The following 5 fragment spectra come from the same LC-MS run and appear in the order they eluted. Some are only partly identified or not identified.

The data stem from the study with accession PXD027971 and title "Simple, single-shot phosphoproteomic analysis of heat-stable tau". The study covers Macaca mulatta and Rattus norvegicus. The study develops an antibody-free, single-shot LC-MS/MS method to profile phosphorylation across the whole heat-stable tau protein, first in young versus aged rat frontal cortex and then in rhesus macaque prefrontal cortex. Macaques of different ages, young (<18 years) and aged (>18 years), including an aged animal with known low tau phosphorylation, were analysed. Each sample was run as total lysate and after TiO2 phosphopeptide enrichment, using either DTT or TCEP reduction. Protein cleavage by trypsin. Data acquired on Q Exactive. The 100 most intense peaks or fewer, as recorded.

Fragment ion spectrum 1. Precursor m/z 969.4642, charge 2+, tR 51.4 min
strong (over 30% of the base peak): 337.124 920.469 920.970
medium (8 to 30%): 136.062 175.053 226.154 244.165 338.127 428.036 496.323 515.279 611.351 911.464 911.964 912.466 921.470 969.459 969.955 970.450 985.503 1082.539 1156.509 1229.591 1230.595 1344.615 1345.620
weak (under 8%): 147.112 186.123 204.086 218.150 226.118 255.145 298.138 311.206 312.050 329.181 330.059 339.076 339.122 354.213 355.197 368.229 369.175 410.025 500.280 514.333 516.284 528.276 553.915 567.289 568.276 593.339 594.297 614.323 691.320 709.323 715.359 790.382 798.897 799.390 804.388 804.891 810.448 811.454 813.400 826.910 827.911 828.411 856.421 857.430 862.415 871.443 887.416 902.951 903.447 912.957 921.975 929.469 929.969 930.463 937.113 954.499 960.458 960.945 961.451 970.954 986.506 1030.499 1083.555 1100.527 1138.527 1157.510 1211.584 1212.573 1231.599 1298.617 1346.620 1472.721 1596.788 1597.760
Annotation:
y1 +K: 147.112
y2 +P: 244.165
y4 +QQ: 500.280
y5 +N: 614.323
y7 +PV: 810.448
y9 +GS: 954.499
y12 +GSM: 1229.591
y13 +N[+0.9840]: 1344.615
y14 +K: 1472.721
b2 +KG: 186.123
b5 +S[+79.9663]LK: 594.297
b6 +N[+0.9840]: 709.323
y2-H2O: 226.154
y3-H2O: 354.213
y3-NH3: 355.197
y12-H2O: 1211.584
y12-NH3: 1212.573
y16-H3PO4++: 827.911
y17-H3PO4++: 856.421
b3-H3PO4: 255.145
b4-H3PO4: 368.229
b5-H3PO4: 496.323
b6-H3PO4: 611.351
b6-H2O: 691.320
b11-H3PO4: 1030.499
b16-H3PO4: 1596.788
b16-H3PO4++: 798.897
precursor-H3PO4++: 920.469
precursor-H2O++: 960.458
precursor-NH3++: 960.945
precursor++: 969.459
int PVNQQ: 567.289
y7 13C: 811.454
y16-H3PO4++ 13C: 828.411
precursor-H3PO4++ 13C: 920.970
precursor-H3PO4++ 13C2: 921.470
precursor-H3PO4++ 13C3: 921.975
precursor-NH3++ 13C: 961.451
precursor++ 13C: 969.955
precursor++ 13C2: 970.450
precursor++ 13C3: 970.954
y12 13C: 1230.595
y12 13C2: 1231.599
y13 13C: 1345.620
y13 13C2: 1346.620
Top hit: KGS[+79.9663]LKN[+0.9840]GSMGSPVNQQPK
Confidence in the match: 0.90
Precursor error: +3.1 ppm; Matched intensity: 48%; Order taken from the database: K1-G2, S3-L4, G7-M9, G10-S11, P12-V13

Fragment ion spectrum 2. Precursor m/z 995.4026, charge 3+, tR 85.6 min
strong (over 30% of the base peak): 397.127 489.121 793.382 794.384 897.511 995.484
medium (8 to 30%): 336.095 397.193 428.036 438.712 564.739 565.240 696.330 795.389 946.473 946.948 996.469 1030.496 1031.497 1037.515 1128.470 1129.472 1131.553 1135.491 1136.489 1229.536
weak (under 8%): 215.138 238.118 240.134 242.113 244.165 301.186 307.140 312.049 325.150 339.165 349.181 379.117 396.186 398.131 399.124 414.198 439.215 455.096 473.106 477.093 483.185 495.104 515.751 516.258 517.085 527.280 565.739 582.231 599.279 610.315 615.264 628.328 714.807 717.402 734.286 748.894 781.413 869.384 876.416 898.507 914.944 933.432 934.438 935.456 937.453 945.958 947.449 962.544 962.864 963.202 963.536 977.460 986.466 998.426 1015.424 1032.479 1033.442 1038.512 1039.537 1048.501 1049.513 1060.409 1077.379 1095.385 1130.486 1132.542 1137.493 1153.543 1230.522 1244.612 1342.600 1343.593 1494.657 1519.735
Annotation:
y3 +SSR: 349.181
y5 +SY: 599.279
y6 +P: 696.330
y7 +P: 793.382
y7++: 397.193
y10 +PGT[+79.9663]: 1128.470
y10++: 564.739
y11++ +T: 615.264
y12 +I: 1342.600
b6: 582.231
y8-H3PO4: 876.416
y8-H3PO4++: 438.712
y9-H3PO4: 933.432
y10-H3PO4: 1030.496
y10-H3PO4++: 515.751
y11-H3PO4: 1131.553
y12-H3PO4: 1244.612
b3-NH3: 240.134
int PGS: 242.113
int T[+79.9663]PG: 336.095
int PGSTA: 414.198
int PGSTAI: 527.280
y8-H3PO4++ 13C: 439.215
y10++ 13C: 565.240
y10++ 13C2: 565.739
y7 13C: 794.384
y7 13C2: 795.389
y9-H3PO4 13C: 934.438
y10-H3PO4 13C: 1031.497
y10 13C: 1129.472
y12 13C: 1343.593
Top hit: AGKS[+79.9663]GTST[+79.9663]PTT[+79.9663]PGSTAITPGT[+79.9663]PPSYSSR
Confidence in the match: 0.25
Lower-ranked matches: AGKS[+79.9663]GTS[+79.9663]TPTT[+79.9663]PGSTAITPGT[+79.9663]PPSYSSR 0.20; AGKS[+79.9663]GTS[+79.9663]T[+79.9663]PTTPGSTAITPGT[+79.9663]PPSYSSR 0.10; AGKSGTS[+79.9663]T[+79.9663]PTT[+79.9663]PGSTAITPGT[+79.9663]PPSYSSR 0.05

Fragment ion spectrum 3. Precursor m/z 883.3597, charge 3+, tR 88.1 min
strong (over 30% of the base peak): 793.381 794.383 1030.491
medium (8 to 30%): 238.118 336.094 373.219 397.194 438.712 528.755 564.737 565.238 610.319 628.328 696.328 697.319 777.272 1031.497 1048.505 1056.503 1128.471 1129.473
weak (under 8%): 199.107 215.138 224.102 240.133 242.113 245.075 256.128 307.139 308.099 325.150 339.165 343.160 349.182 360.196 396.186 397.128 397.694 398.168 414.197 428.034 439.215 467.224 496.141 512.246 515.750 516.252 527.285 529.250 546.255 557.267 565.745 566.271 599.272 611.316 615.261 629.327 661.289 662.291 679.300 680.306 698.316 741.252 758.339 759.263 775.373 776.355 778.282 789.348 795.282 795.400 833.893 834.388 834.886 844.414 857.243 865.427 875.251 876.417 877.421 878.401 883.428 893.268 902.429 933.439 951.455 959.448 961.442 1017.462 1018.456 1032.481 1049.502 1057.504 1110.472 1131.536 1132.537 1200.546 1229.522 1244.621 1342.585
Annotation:
y3 +SSR: 349.182
y4 +Y: 512.246
y5 +S: 599.272
y6 +P: 696.328
y7 +P: 793.381
y7++: 397.194
y10 +PGT[+79.9663]: 1128.471
y10++: 564.737
y11 +T: 1229.522
y11++: 615.261
y12 +I: 1342.585
y17++: 878.401
b8: 893.268
y6-NH3: 679.300
y7-H2O: 775.373
y7-NH3: 776.355
y8-H3PO4: 876.417
y8-H3PO4++: 438.712
y9-H3PO4: 933.439
y9-H3PO4++: 467.224
y10-H3PO4: 1030.491
y10-H2O: 1110.472
y10-H3PO4++: 515.750
y11-H3PO4: 1131.536
y11-H3PO4++: 566.271
y12-H3PO4: 1244.621
b5-H3PO4: 496.141
b8-H3PO4: 795.282
b8-H2O: 875.251
int PT: 199.107
int IT: 215.138
int PGS-H2O: 224.102
int TPG-H2O: 238.118
int PGS: 242.113
int TPG: 256.128
int PGT[+79.9663]: 336.094
int TPGS: 343.160
int PGSTA: 414.197
y7++ 13C: 397.694
y8-H3PO4++ 13C: 439.215
y10-H3PO4++ 13C: 516.252
y10++ 13C: 565.238
y10++ 13C2: 565.745
y6-NH3 13C: 680.306
y7 13C: 794.383
y8-H3PO4 13C: 877.421
y10-H3PO4 13C: 1031.497
y10 13C: 1129.473
y11-H3PO4 13C: 1132.537
Top hit: S[+79.9663]GTST[+79.9663]PTTPGSTAITPGT[+79.9663]PPSYSSR
Confidence in the match: 0.30
Lower-ranked matches: SGT[+79.9663]ST[+79.9663]PTTPGSTAITPGT[+79.9663]PPSYSSR 0.25; S[+79.9663]GTS[+79.9663]TPTTPGSTAITPGT[+79.9663]PPSYSSR 0.15; SGT[+79.9663]S[+79.9663]TPTTPGSTAITPGT[+79.9663]PPSYSSR 0.10

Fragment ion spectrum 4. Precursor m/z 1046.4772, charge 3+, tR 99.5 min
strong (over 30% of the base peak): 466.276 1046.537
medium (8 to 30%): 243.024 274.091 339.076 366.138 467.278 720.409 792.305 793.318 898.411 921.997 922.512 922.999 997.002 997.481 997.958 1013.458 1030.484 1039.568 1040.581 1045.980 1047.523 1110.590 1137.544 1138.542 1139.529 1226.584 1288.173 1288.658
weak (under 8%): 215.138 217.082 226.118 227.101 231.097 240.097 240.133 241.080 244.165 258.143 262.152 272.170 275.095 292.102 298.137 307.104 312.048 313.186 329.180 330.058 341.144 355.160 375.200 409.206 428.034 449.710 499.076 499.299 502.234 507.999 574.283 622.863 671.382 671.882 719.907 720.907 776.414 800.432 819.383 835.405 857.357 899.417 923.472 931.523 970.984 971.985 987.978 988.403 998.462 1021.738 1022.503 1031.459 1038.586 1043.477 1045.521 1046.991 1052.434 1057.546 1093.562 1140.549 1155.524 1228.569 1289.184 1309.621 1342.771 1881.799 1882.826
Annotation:
y2 +PR: 272.170
y4 +PP: 466.276
y8: 898.411
y8++: 449.710
y11 +PAA: 1137.544
y13 +AT: 1309.621
b6: 792.305
b8 +PY: 1052.434
b17++: 857.357
y8-H3PO4: 800.432
y11-H3PO4: 1039.568
int APG: 226.118
int PAA: 240.133
y4 13C: 467.278
y8 13C: 899.417
y11 13C: 1138.542
Top hit: ERDFEDPYSGGSSGSAALATPAAPGPT[+79.9663]PPPR as its M+2 isotope
Confidence in the match: 0.90
Matched intensity: 23%; Protein: Src homology 2 domain containing F (SHF, A0A5F8ATP9); Taxon: Macaca mulatta; Order taken from the database: E1-D6, P7-Y8, S9-A17, A19-T20, P21-A23, P24-T27, P30-R31

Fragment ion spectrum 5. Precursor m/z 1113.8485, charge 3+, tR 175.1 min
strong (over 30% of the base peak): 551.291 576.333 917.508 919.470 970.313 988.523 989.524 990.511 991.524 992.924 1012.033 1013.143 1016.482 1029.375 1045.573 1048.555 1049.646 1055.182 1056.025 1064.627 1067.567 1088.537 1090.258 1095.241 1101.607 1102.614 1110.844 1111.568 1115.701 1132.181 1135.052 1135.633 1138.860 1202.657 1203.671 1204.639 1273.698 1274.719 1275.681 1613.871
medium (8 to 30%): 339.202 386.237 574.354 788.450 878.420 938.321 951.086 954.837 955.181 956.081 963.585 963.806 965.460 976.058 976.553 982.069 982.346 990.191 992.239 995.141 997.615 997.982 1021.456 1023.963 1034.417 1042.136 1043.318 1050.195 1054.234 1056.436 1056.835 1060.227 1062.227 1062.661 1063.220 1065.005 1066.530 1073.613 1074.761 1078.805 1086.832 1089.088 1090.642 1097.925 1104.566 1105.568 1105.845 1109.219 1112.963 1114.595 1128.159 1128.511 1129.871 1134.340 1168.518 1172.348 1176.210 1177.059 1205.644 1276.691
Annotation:
y6: 574.354
y8 +DV: 788.450
y9 +E: 917.508
y10 +A: 988.523
y11 +L: 1101.607
y12 +T: 1202.657
y13 +A: 1273.698
y20++: 1067.567
y10 13C: 989.524
y11 13C: 1102.614
Top hit: LSNVS[+79.9663]S[+79.9663]SGSINLLES[+79.9663]PQLATLAEDVTAALAK
Confidence in the match: 0.10
Lower-ranked matches: LSNVS[+79.9663]SSGS[+79.9663]INLLES[+79.9663]PQLATLAEDVTAALAK 0.10; LSNVS[+79.9663]SS[+79.9663]GSINLLES[+79.9663]PQLATLAEDVTAALAK 0.10; LSNVSS[+79.9663]SGS[+79.9663]INLLES[+79.9663]PQLATLAEDVTAALAK 0.10